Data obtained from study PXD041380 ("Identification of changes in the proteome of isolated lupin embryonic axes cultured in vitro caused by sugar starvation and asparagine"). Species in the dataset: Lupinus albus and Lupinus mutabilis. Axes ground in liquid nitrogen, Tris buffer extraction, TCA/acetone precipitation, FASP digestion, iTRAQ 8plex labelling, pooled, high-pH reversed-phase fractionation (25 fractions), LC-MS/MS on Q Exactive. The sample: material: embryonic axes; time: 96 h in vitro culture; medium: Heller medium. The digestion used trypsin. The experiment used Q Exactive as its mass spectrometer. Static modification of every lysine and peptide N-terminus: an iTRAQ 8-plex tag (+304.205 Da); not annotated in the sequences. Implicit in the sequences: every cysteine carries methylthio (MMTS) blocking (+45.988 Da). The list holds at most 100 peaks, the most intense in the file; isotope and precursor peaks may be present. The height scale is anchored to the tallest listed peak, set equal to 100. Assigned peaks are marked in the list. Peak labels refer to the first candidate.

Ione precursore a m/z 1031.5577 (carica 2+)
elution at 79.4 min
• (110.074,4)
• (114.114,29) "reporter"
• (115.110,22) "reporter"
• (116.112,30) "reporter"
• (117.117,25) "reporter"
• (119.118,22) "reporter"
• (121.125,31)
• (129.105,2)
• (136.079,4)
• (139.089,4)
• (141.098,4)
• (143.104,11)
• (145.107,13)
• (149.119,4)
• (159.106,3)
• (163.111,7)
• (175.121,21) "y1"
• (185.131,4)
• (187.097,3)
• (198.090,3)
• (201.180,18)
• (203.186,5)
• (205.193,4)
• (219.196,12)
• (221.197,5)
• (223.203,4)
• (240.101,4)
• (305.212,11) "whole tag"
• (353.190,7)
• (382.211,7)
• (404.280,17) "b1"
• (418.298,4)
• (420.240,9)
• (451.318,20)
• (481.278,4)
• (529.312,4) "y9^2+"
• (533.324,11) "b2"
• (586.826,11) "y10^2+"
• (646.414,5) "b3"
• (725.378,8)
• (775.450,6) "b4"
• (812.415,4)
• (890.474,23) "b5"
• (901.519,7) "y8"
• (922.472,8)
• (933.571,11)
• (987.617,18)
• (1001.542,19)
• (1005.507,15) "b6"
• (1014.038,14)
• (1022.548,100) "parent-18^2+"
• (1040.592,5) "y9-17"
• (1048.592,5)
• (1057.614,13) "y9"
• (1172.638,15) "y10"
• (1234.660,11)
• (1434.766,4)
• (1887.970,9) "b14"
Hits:
* VEIEDDRVLQISGER, very strong
Chemical formula: C80[13C]7H148N25[15N]O31
Theoretical neutral mass: 2061.1009 Da
Explained intensity: 57%
Backbone bonds with an ion: 8 of 14